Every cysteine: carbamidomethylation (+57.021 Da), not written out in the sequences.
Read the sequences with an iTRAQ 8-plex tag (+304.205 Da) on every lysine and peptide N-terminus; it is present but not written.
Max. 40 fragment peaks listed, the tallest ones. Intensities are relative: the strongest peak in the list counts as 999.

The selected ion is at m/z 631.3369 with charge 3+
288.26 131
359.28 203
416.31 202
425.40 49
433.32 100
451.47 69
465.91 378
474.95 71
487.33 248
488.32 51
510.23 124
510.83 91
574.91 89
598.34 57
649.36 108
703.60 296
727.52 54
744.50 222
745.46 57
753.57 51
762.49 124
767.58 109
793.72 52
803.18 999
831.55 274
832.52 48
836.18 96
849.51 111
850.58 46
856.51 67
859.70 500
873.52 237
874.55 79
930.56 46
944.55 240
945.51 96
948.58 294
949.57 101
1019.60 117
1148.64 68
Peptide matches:
1) QSELSVAEQEQALR, 99%
Modified residues: only the fixed ones | Elemental formula: C72[13C]7H134N23[15N]O29 | Calculated monoisotopic mass: 1890.9954 Da | Bonds covered: 11 of 13 | Source protein: Coiled-coil domain-containing protein 22 (Ccdc22, P86182) | Observed mass: 1890.989 Da
Assigned peaks: 288.26 y2 | 359.28 y3 | 425.40 b5++ | 433.32 b1 | 474.95 b6++ | 487.33 y4 | 488.32 y4 isotope | 510.23 b7++ | 574.91 b8++ | 598.34 y5-H2O | 649.36 b3 | 703.60 b10++ | 727.52 y6-NH3 | 744.50 y6 | 762.49 b4 | 767.58 b11++ | 803.18 b12++ | 831.55 b5-H2O | 849.51 b5 | 856.51 y7-NH3 | 859.70 b13++ | 873.52 y7 | 874.55 y7 isotope | 930.56 b6-H2O | 944.55 y8 | 945.51 y8 isotope | 948.58 b6 | 949.57 b6 isotope | 1019.60 b7 | 1148.64 b8

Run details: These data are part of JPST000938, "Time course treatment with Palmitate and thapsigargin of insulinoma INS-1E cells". Taxonomy: Rattus rattus. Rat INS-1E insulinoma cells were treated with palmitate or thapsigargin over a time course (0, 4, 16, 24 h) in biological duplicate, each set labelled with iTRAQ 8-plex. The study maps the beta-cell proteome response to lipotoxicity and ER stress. Protease for the digest: trypsin. MS2 spectra: CID, acquired on LTQ Orbitrap Velos. Expect fragment mass errors of up to 0.5 m/z.